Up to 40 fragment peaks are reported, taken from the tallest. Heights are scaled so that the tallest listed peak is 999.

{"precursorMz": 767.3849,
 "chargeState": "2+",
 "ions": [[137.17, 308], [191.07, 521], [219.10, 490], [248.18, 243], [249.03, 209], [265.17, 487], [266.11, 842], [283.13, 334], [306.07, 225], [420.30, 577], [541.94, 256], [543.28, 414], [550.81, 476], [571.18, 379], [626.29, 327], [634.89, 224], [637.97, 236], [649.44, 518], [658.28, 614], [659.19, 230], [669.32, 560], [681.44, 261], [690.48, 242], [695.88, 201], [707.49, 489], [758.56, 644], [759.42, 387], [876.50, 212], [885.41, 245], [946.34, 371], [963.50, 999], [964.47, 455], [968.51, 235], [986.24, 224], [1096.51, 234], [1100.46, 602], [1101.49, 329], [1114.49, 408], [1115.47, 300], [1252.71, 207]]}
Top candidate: AFSQHSNLTQHQK[Label:13C(6)15N(2)]
Chance of being right: 99%
Close rivals: none
Modified residues: a heavy SILAC label on K13
Formula: C59[13C]6H100N20[15N]2O21
Calculated monoisotopic mass: 1532.7575 Da
Cleavages seen: 9 of 12
Peaks accounted for: 137.17 (y1-H2O), 191.07 (a2), 219.10 (b2), 265.17 (y2-H2O), 283.13 (y2), 306.07 (b3), 420.30 (y3), 541.94 (y9-H2O²⁺), 543.28 (a5), 550.81 (y9²⁺), 571.18 (b5), 626.29 (b11²⁺), 649.44 (y5), 658.28 (b6), 659.19 (b6+i), 681.44 (b12-H2O²⁺), 690.48 (b12²⁺), 758.56 (precursor-H2O²⁺), 876.50 (y7), 885.41 (b8), 963.50 (y8), 964.47 (y8+i), 968.51 (b9-H2O), 1096.51 (b10-H2O), 1100.46 (y9), 1101.49 (y9+i), 1114.49 (b10), 1115.47 (b10+i)

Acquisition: Origin (species): Homo sapiens. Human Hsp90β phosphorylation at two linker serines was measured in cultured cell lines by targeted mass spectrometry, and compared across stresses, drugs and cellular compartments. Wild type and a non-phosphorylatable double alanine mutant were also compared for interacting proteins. The instrument in this experiment was Orbitrap Fusion. Fragments were measured at unit resolution, so match them within 0.5 m/z.